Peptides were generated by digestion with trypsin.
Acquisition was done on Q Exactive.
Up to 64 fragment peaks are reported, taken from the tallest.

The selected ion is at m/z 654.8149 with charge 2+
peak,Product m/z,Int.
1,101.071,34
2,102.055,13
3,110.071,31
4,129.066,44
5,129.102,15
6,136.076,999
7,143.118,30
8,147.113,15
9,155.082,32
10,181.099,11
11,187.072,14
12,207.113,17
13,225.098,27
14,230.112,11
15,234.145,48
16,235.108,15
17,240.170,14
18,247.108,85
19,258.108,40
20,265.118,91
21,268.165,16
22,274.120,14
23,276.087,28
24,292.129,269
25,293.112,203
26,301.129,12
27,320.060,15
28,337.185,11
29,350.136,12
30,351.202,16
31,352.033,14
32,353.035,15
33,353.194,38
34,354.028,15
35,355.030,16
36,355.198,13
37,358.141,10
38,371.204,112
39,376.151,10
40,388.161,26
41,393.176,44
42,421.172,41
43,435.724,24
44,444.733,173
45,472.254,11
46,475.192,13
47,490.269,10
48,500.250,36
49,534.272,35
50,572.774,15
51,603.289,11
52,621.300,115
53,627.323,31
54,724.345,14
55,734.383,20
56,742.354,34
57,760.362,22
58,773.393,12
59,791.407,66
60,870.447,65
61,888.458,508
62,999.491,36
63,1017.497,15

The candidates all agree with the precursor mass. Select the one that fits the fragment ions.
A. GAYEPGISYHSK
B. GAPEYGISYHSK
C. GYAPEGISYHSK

Candidate A.

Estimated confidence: firm
Matched peaks: 101.071: a2 | 102.055: imm E | 110.071: imm H | 129.066: b2 | 129.102: y1-H2O | 136.076: imm Y | 147.113: y1 | 155.082: int PG | 207.113: int AY-CO | 225.098: int HS | 234.145: y2 | 235.108: int AY | 265.118: int YE-CO | 268.165: int PGI | 274.120: b3-H2O | 292.129: b3 | 293.112: int YE | 301.129: int YH | 353.194: y3-H2O | 355.198: int PGIS | 371.204: y3 | 388.161: int SYH | 393.176: a4 | 421.172: b4 | 435.724: y8-H2O^2 | 444.733: y8^2 | 475.192: int SYHS | 500.250: y9-H2O^2 | 534.272: y4 | 603.289: y5-H2O | 621.300: y5 | 734.383: y6 | 773.393: y7-H2O | 791.407: y7 | 870.447: y8-H2O | 888.458: y8 | 999.491: y9-H2O | 1017.497: y9